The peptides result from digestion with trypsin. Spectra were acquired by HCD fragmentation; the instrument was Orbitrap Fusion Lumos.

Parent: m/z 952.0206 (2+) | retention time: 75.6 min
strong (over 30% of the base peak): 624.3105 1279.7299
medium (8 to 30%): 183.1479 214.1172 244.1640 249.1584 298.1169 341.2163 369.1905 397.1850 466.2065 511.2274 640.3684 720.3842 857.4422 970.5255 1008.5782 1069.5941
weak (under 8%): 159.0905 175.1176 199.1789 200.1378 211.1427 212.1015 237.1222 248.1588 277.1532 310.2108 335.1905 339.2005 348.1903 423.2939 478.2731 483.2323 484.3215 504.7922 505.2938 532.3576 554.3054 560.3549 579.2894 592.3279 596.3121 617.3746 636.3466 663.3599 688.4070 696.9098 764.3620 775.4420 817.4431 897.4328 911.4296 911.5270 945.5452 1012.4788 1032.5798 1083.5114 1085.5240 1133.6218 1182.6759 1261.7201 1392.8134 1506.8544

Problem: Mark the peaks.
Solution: 159.0905 = immonium W, 183.1479 = internal LP-28, 211.1427 = internal LP, 214.1172 = internal VN, 248.1588 = y_2, 298.1169 = b_2, 310.2108 = internal PLV, 335.1905 = y_3, 369.1905 = a_3, 397.1850 = b_3, 423.2939 = internal LPLV, 483.2323 = a_4, 505.2938 = y_5, 511.2274 = b_4, 560.3549 = internal PLVLH, 592.3279 = y_6, 596.3121 = a_5, 617.3746 = internal PLVLHG, 624.3105 = b_5, 640.3684 = y_13(2+), 663.3599 = y_7, 696.9098 = y_14(2+), 720.3842 = y_8, 857.4422 = y_9, 970.5255 = y_10, 1069.5941 = y_11, 1182.6759 = y_12, 1261.7201 = y_13-18, 1279.7299 = y_13, 1392.8134 = y_14, 1506.8544 = y_15

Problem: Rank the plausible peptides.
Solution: (pyro)-QWVNLPLVLHGASGLSTK [very high, 99%]

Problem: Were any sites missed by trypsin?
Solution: Count: 0.